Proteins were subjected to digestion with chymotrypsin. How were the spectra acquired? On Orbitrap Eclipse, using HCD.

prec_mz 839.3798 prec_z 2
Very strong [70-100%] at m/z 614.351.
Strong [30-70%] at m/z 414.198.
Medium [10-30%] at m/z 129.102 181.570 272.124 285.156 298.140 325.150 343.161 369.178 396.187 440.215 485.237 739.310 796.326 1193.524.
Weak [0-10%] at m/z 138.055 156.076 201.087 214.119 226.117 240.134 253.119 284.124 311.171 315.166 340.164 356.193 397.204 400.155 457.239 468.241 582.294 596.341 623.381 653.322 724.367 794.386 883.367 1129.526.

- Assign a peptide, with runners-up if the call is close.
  {"AEAAAAPAAASGPNQM[Oxidation]SF": "99%"}

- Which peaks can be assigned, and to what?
  253.119 = y2, 400.155 = y3, 739.310 = y6, 796.326 = y7, 883.367 = y8, 1193.524 = y12, 201.087 = b2, 272.124 = b3, 343.161 = b4, 414.198 = b5, 485.237 = b6, 582.294 = b7, 653.322 = b8, 724.367 = b9, 1129.526 = y12-CH4SO, 325.150 = b4-H2O, 396.187 = b5-H2O, 315.166 = a4, 457.239 = a6, 214.119 = internal AAA, 240.134 = internal AAP, 285.156 = internal AAAA, 311.171 = internal AAAP, 340.164 = internal PNQ